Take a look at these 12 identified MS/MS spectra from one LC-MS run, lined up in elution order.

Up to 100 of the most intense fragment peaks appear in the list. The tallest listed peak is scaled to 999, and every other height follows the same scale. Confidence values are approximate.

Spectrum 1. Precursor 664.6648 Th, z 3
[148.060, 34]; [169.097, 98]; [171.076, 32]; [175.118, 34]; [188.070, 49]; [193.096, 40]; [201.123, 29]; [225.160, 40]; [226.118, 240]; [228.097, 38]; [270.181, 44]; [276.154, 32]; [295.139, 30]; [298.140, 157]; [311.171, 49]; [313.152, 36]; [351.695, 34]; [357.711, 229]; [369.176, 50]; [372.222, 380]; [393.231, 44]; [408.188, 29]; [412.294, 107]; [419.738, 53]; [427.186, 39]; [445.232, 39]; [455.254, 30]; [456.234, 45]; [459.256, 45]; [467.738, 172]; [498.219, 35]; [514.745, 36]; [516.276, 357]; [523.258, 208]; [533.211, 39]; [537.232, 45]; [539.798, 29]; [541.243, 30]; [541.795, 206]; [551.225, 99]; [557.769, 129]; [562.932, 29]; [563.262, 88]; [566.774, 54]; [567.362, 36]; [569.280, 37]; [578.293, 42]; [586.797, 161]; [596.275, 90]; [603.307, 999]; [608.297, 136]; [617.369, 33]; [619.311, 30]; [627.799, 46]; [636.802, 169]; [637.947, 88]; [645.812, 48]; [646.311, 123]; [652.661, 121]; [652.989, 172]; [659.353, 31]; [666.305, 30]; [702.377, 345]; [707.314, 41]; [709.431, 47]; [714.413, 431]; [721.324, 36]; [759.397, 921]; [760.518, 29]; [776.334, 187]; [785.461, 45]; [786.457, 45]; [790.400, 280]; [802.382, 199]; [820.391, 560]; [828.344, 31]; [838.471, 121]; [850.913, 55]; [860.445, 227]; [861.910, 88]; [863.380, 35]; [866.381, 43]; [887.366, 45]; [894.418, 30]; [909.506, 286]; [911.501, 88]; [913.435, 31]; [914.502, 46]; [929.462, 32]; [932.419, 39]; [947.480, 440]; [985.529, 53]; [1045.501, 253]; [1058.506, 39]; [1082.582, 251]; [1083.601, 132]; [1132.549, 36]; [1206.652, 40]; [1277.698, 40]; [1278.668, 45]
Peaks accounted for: y7 = 603.307 | y9 = 759.397 | b9 = 820.391 | y11 = 947.480 | y4 = 372.222 | y6 = 516.276 | y8 = 702.377 | b11 = 1045.501 | int PQ = 226.118 | y10 = 860.445 | b11(2+) = 523.258 | b9-18 = 802.382 | b14-18(2+) = 636.802 | y13(2+) = 586.797 | b13-18(2+) = 608.297 | b12-18(2+) = 557.769 | y19(2+) = 861.910 | b12(2+) = 566.774 | b14(2+) = 645.812 | y5 = 459.256 | b3 = 270.181 | y13-17(2+) = 578.293 | y12-17 = 1058.506 | b12 = 1132.549 | b11-17(2+) = 514.745 | int SPQ = 313.152 | y8(2+) = 351.695 | y11-18 = 929.462 | b6 = 619.311 | int SPQ-18 = 295.139 | y2-17 = 201.123
Best candidate: LGVPHDGGSPQSTGVSGSPGAK (near certain)
Mods: none
Monoisotopic mass: 1990.9708 Da
Precursor error: +0.9 ppm
Neutral mass: 1990.973 Da

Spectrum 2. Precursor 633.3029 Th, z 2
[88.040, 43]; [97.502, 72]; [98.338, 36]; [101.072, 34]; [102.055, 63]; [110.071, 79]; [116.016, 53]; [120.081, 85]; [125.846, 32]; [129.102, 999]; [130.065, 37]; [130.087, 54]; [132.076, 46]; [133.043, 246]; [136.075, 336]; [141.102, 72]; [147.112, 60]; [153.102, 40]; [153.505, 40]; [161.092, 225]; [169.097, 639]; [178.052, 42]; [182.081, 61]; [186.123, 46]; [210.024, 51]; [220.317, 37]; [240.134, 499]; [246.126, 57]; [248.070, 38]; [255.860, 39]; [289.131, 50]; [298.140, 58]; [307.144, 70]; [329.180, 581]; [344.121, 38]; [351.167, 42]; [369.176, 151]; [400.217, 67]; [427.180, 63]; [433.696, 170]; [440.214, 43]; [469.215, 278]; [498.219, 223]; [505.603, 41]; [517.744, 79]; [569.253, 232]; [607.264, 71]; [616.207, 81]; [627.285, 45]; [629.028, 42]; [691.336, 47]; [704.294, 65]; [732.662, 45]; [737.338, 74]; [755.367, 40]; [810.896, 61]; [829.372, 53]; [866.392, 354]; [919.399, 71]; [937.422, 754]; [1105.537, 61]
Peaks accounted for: b10 = 937.422 | b2 = 169.097 | y4 = 329.180 | b3 = 240.134 | b9 = 866.392 | b6 = 569.253 | y2 = 161.092 | b5 = 498.219 | b4 = 369.176 | b8 = 737.338 | a2 = 141.102 | y5 = 400.217 | int PAEE = 427.180 | imm(E) = 102.055 | int PAE = 298.140 | b4-18 = 351.167
Best candidate: APAEEAPAEAPAAA (near certain)
Mods: none
Monoisotopic mass: 1264.5935 Da
Precursor error: -1.8 ppm
Neutral mass: 1264.591 Da

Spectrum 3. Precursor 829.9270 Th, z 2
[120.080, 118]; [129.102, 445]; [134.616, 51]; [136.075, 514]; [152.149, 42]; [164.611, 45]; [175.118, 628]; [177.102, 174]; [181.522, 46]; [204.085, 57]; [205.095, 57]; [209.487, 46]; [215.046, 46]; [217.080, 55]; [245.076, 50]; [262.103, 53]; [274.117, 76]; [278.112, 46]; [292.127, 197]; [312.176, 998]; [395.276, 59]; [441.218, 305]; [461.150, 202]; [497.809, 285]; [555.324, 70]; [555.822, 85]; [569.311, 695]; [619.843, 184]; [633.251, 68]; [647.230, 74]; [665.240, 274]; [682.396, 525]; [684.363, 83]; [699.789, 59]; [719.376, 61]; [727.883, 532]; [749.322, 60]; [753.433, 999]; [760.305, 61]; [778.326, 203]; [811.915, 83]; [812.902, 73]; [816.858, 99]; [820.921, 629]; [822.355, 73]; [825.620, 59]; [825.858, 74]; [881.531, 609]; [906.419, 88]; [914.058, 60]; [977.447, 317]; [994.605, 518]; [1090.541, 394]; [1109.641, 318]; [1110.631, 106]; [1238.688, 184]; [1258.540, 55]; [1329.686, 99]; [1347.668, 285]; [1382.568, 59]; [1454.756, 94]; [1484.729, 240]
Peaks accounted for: y6 = 753.433 | y2 = 312.176 | y4 = 569.311 | precursor-18(2+) = 820.921 | y1 = 175.118 | y7 = 881.531 | y12(2+) = 727.883 | y5 = 682.396 | y8 = 994.605 | b10 = 1090.541 | y9 = 1109.641 | b9 = 977.447 | y3 = 441.218 | y8(2+) = 497.809 | b12 = 1347.668 | b6 = 665.240 | b13 = 1484.729 | b7 = 778.326 | int SEED = 461.150 | b3 = 292.127 | y10(2+) = 619.843 | y10 = 1238.688 | a2 = 177.102 | imm(F) = 120.080 | b12-18 = 1329.686 | y12 = 1454.756 | b8 = 906.419 | y9(2+) 13C = 555.822 | y11(2+) = 684.363 | b3-18 = 274.117 | b6-18 = 647.230 | y9(2+) = 555.324 | b7-18 = 760.305 | y12-17(2+) = 719.376 | b2 = 205.095 | int SE = 217.080 | int ED = 245.076
Best candidate: GFSEEDLKAIKEHR (near certain)
Mods: none
Monoisotopic mass: 1657.8424 Da
Precursor error: -1.8 ppm
Neutral mass: 1657.839 Da

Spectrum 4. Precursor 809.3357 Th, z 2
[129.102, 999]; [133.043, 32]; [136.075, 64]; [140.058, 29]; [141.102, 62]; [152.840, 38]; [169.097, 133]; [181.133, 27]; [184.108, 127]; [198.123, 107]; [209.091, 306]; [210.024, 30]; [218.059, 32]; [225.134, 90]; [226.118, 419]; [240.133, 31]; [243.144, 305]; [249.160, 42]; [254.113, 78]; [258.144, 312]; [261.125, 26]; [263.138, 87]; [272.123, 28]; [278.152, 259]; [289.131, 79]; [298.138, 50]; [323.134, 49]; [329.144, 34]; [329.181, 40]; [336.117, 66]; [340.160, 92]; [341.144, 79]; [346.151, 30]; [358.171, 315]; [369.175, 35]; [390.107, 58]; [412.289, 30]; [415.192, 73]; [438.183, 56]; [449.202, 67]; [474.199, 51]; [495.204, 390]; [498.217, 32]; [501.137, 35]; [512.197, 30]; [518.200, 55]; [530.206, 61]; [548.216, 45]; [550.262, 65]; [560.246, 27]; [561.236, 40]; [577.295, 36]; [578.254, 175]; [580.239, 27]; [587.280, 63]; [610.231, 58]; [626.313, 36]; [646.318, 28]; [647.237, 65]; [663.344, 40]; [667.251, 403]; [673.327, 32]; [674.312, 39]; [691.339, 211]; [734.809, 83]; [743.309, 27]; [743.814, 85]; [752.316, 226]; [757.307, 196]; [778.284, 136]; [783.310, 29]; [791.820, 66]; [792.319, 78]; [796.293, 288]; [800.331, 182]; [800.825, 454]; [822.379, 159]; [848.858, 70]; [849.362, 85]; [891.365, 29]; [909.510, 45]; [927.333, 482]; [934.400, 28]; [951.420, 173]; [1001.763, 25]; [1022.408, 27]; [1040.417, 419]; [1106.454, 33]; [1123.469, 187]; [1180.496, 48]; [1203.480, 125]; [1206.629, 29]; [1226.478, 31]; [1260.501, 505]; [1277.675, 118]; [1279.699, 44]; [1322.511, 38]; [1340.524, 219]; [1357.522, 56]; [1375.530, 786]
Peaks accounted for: y13 = 1375.530 | y12 = 1260.501 | y9 = 927.333 | precursor-17(2+) = 800.825 | b2-17 = 226.118 | y10 = 1040.417 | y7 = 667.251 | y5 = 495.204 | b3 = 358.171 | b2 = 243.144 | y8 = 796.293 | y14(2+) = 752.316 | b6 = 691.339 | b10 = 1123.469 | precursor-18(2+) = 800.331 | b5 = 578.254 | b8 = 951.420 | b7 = 822.379 | y8-18 = 778.284 | y11 = 1203.480 | b3-18 = 340.160 | b2-18 = 225.134 | int GCK = 289.131 | b3-17 = 341.144 | b4 = 415.192 | int DGYL = 449.202 | int DGY = 336.117 | a5 = 550.262 | imm(Y) = 136.075 | y6 = 610.231 | y4 = 438.183 | y13-18 = 1357.522 | b11 = 1180.496 | a6 = 663.344 | b6-17 = 674.312 | b6-18 = 673.327 | y10-17(2+) = 512.197 | b8-17 = 934.400 | y10-18 = 1022.408 | b5-18 = 560.246 | y14-18(2+) = 743.309
Best candidate: NKDGYLMEGDGCKMG (near certain)
Mods: none
Monoisotopic mass: 1616.6633 Da
Precursor error: -4.0 ppm
Neutral mass: 1616.657 Da

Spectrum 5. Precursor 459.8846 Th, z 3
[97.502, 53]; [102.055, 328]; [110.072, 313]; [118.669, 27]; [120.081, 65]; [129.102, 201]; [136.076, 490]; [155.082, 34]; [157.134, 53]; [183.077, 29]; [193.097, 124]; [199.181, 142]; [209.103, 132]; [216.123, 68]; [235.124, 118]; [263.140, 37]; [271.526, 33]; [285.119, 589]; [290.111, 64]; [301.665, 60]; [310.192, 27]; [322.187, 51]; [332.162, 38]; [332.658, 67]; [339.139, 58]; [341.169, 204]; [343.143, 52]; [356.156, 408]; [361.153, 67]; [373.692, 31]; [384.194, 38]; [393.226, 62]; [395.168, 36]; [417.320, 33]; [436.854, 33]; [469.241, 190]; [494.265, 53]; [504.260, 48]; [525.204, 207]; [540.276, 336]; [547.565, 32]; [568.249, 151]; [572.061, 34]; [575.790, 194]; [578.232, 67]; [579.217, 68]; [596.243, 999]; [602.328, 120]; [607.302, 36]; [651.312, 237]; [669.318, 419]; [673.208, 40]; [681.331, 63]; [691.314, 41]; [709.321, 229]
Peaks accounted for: b6 = 596.243 | y2 = 285.119 | y6 = 669.318 | y3 = 356.156 | y5 = 540.276 | imm(E) = 102.055 | imm(H) = 110.072 | y6-18 = 651.312 | b7 = 709.321 | b5 = 525.204 | y4 = 469.241 | a6 = 568.249 | int HA = 209.103 | y4(2+) = 235.124 | b6-17 = 579.217 | b6-18 = 578.232 | b6-17(2+) = 290.111 | a7 = 681.331 | int ALAH = 393.226 | b3 = 339.139 | int LAH = 322.187 | b7-18 = 691.314 | int HADA = 395.168
Best candidate: NSHADAIEALAHE (near certain)
Mods: none
Monoisotopic mass: 1376.6321 Da
Precursor error: -0.1 ppm
Neutral mass: 1376.632 Da

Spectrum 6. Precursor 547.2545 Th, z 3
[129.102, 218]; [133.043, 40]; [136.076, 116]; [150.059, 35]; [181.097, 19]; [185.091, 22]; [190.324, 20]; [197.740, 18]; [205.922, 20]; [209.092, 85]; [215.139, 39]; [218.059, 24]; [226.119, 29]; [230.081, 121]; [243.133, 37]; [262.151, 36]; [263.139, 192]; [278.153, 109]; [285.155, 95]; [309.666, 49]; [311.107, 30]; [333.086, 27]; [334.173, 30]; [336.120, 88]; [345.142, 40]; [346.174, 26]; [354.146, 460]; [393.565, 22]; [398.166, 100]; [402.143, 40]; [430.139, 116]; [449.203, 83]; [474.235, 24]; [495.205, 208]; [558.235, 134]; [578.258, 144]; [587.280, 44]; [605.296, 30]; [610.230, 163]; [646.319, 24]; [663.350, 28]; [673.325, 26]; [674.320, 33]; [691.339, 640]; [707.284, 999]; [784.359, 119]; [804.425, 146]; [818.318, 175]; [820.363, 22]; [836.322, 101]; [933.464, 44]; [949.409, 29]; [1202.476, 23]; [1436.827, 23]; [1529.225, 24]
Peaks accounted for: y7 = 707.284 | b6 = 691.339 | y7(2+) = 354.146 | y5 = 495.205 | y8-18 = 818.318 | y6 = 610.230 | b7 = 804.425 | b5 = 578.258 | imm(Y) = 136.076 | y8 = 836.322 | b4-17 = 398.166 | int DGY = 336.120 | int DGYL = 449.203 | b8 = 933.464 | y7-18(2+) = 345.142 | int IE-28 = 215.139 | int IE = 243.133 | b2-17 = 226.119 | y9 = 949.409 | b6-18 = 673.325 | b6(2+) = 346.174
Best candidate: NKDGYLIEPDGCKMG (very likely)
Mods: none
Monoisotopic mass: 1638.7382 Da
Precursor error: +2.1 ppm
Neutral mass: 1638.742 Da

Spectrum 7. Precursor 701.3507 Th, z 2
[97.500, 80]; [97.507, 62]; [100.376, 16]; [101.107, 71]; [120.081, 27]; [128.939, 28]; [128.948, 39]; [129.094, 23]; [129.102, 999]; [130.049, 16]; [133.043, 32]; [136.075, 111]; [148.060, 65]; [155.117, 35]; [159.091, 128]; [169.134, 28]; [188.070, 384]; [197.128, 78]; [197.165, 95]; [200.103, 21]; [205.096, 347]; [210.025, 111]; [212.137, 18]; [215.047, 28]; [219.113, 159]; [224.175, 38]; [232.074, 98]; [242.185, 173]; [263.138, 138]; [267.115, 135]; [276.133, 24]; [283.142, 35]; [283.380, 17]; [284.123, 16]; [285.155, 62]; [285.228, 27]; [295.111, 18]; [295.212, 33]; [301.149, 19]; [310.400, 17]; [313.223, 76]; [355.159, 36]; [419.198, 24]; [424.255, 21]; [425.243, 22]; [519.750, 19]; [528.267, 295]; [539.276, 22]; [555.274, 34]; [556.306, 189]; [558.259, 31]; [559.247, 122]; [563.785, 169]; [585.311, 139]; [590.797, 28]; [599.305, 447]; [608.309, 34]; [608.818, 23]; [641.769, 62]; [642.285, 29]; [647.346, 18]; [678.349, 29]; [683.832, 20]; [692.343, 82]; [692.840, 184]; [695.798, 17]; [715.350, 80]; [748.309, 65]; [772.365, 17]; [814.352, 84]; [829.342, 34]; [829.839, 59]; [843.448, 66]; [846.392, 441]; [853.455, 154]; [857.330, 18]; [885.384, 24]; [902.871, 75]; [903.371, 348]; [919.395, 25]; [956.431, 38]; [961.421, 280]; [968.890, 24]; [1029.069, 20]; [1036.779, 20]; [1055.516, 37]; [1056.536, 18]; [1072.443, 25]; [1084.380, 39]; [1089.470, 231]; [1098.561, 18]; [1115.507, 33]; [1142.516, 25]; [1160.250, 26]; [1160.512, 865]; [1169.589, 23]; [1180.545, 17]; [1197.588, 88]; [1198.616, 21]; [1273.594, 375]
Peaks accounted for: y10 = 1160.512 | b11(2+) = 599.305 | y7 = 846.392 | y11 = 1273.594 | y1 = 205.096 | b9(2+) = 528.267 | y8 = 961.421 | y9 = 1089.470 | b5 = 556.306 | precursor-17(2+) = 692.840 | b2 = 242.185 | b10(2+) = 563.785 | imm(W) = 159.091 | y5 = 559.247 | precursor-18(2+) = 692.343 | y6 = 715.350 | b3 = 313.223 | a1 = 101.107 | b7 = 843.448 | b2-18 = 224.175 | int PDAA = 355.159 | b10-17(2+) = 555.274 | b3-18 = 295.212 | a3 = 285.228 | y9-17 = 1072.443 | y2 = 276.133 | b5-17 = 539.276 | b4-17 = 424.255 | int AQ = 200.103 | b9-17(2+) = 519.750 | int PDA = 284.123
Best candidate: KLAQDMRPDAAW (near certain)
Mods: none
Monoisotopic mass: 1400.6871 Da
Precursor error: -0.2 ppm
Neutral mass: 1400.687 Da

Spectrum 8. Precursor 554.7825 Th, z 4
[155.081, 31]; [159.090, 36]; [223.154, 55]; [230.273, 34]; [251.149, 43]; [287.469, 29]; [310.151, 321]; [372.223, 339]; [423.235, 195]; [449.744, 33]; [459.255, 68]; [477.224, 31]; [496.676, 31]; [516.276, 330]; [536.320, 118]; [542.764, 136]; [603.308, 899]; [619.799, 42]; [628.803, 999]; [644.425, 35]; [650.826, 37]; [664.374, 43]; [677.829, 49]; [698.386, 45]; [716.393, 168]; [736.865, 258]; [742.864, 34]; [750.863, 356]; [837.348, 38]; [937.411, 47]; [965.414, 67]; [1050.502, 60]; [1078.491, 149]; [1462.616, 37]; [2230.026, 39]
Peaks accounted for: b13(2+) = 628.803 | y7 = 603.308 | b15(2+) = 750.863 | y4 = 372.223 | y6 = 516.276 | b3 = 310.151 | b4 = 423.235 | y8 = 716.393 | b5 = 536.320 | y5 = 459.255 | int HL-28 = 223.154 | y8-18 = 698.386 | int HL = 251.149 | b7 = 664.374 | b13-18(2+) = 619.799 | b9(2+) = 449.744 | b2-18 = 155.081
Best candidate: TAHLIGAPHDGEGPFLSGSPGAK (near certain)
Mods: none
Monoisotopic mass: 2215.1022 Da
Precursor error: -0.6 ppm
Neutral mass: 2215.101 Da

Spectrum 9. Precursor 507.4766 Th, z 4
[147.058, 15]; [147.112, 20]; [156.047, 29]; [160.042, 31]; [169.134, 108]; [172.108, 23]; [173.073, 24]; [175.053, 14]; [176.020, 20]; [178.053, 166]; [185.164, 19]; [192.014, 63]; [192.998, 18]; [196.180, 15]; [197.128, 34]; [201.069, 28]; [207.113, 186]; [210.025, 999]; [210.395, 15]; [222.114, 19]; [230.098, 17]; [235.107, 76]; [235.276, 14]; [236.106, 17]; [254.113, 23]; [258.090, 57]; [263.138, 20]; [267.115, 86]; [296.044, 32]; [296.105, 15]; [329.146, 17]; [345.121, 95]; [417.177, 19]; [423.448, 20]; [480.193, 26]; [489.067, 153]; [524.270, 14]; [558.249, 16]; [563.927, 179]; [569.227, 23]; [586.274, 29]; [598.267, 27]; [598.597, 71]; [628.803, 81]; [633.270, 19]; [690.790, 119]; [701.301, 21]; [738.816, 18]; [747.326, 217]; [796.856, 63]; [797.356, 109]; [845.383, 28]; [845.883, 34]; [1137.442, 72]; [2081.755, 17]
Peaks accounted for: y13(2+) = 747.326 | a2 = 207.113 | y15(3+) = 563.927 | y12(2+) = 690.790 | y14(2+) 13C = 797.356 | b2 = 235.107 | y10 = 1137.442 | y14(2+) = 796.856 | y15(2+) 13C = 845.883 | y15(2+) = 845.383 | y16(3+) = 598.267 | y10(2+) = 569.227 | y11(2+) = 633.270 | y13-17(2+) = 738.816
Best candidate: YACPVIDKFCEDHCAAKN (very likely)
Mods: none
Monoisotopic mass: 2025.8747 Da
Precursor error: +1.3 ppm
Neutral mass: 2025.877 Da

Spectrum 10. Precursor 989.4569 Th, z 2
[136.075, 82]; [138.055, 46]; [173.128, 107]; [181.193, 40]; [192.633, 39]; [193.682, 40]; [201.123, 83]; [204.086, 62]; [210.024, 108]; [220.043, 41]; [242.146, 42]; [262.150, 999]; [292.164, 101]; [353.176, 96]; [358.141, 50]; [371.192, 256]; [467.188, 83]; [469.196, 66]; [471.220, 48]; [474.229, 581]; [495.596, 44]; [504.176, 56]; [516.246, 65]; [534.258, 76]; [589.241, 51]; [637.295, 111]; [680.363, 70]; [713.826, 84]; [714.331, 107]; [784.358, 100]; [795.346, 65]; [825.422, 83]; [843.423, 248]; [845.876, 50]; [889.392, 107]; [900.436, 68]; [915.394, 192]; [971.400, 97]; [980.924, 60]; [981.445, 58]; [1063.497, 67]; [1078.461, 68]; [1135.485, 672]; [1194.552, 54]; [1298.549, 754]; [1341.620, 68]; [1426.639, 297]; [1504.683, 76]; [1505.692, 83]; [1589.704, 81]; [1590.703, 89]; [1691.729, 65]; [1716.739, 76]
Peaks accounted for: y2 = 262.150 | y10 = 1298.549 | y9 = 1135.485 | y4 = 474.229 | y11 = 1426.639 | b4-18 = 371.192 | b7 = 843.423 | y7 = 915.394 | y5 = 637.295 | y14(2+) = 889.392 | y11(2+) 13C = 714.331 | a2 = 173.128 | int YK = 292.164 | y6 = 784.358 | y12 13C = 1590.703 | y11(2+) = 713.826 | b7-18 = 825.422 | b12 13C = 1505.692 | b2 = 201.123 | imm(Y) = 136.075 | y12 = 1589.704 | b5-18 = 534.258 | b12 = 1504.683 | b14 = 1716.739 | b6 = 680.363 | b11 = 1341.620 | y8 = 1078.461 | b8 = 900.436 | b9 = 1063.497 | y12(2+) = 795.346 | precursor-17(2+) = 980.924 | b10 = 1194.552 | y13(2+) = 845.876
Best candidate: SLSTYKYGYMFYPDSR (near certain)
Mods: none
Monoisotopic mass: 1976.8978 Da
Precursor error: +0.7 ppm
Neutral mass: 1976.899 Da

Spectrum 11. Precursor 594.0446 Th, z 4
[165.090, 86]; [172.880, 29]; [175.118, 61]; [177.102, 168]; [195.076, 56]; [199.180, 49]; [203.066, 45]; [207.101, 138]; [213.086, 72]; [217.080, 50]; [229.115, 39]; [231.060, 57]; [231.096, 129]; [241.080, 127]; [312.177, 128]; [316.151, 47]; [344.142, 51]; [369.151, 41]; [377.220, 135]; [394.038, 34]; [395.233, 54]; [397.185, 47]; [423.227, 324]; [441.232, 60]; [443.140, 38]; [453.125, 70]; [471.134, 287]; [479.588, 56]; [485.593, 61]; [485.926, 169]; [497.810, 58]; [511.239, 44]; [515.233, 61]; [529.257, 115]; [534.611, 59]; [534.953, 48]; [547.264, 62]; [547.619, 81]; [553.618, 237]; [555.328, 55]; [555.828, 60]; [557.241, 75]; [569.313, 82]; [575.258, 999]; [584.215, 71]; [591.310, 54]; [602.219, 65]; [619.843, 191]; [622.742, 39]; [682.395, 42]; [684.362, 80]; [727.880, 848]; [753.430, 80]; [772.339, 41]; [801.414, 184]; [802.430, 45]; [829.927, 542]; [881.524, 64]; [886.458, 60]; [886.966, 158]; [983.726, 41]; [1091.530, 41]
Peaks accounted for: y12(2+) = 727.880 | y14(2+) = 829.927 | b4-18 = 471.134 | y14(3+) = 553.618 | y10(2+) = 619.843 | y13(2+) = 801.414 | y6(2+) = 377.220 | a2 = 231.096 | y2 = 312.177 | b2-18 = 241.080 | y4 = 569.313 | y6 = 753.430 | y11(2+) = 684.362 | b5-18 = 584.215 | b5 = 602.219 | y7 = 881.524 | y1 = 175.118 | y12(3+) = 485.593 | y15(2+) = 886.458 | y9(2+) 13C = 555.828 | y13(3+) = 534.611 | y8(2+) = 497.810 | int DD = 231.060 | y9(2+) = 555.328 | y15(3+) = 591.310 | int DDL = 344.142 | int SE = 217.080 | int DD-28 = 203.066 | y5 = 682.395 | b7 = 772.339 | int DL = 229.115
Best candidate: EEDDLLGFSEEDLKAIKEHR (near certain)
Mods: none
Monoisotopic mass: 2372.1496 Da
Precursor error: -0.1 ppm
Neutral mass: 2372.149 Da

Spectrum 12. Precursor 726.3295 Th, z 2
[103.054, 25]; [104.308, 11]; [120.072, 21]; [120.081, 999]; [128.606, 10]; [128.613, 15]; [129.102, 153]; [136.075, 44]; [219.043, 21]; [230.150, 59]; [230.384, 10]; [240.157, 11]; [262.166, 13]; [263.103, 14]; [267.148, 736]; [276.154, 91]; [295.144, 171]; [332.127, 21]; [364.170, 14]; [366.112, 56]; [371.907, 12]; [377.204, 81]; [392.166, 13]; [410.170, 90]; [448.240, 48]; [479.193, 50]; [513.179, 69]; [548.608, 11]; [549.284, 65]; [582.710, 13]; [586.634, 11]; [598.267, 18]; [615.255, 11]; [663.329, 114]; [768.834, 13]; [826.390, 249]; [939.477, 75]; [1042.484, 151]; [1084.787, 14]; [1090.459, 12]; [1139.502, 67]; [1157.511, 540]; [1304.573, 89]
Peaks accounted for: imm(F) = 120.081 | a2 = 267.148 | y10 = 1157.511 | y7 = 826.390 | b2 = 295.144 | y9 = 1042.484 | y6 = 663.329 | y2 = 276.154 | b3 = 410.170 | y3 = 377.204 | y8 = 939.477 | b4 = 513.179 | y10-18 = 1139.502 | y5 = 549.284 | int TK = 230.150 | int FDC = 366.112 | int FDCL = 479.193 | y4 = 448.240 | imm(Y) = 136.075 | int DCL = 332.127 | int DC = 219.043 | int FD = 263.103
Best candidate: FFDCLYNTATKE (near certain)
Mods: none
Monoisotopic mass: 1450.6439 Da
Precursor error: +0.4 ppm
Neutral mass: 1450.644 Da

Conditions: Bottom-up proteomic characterization of crude venom from the Amazonian scorpion Tityus metuendus, part of a comparison of venoms from three Amazonian scorpion species with Tityus serrulatus as reference. This dataset holds a single run of T. metuendus venom digested with the multi-enzymatic limited digestion (MELD) protocol. Recorded for this sample: organism: Tityus metuendus; material: crude soluble venom; extract: multi-enzymatic limited digestion (trypsin, Glu-C, chymotrypsin); method: nanoLC-MS/MS, Q Exactive Plus, positive mode, DDA Top12. Precursor fragmentation: HCD.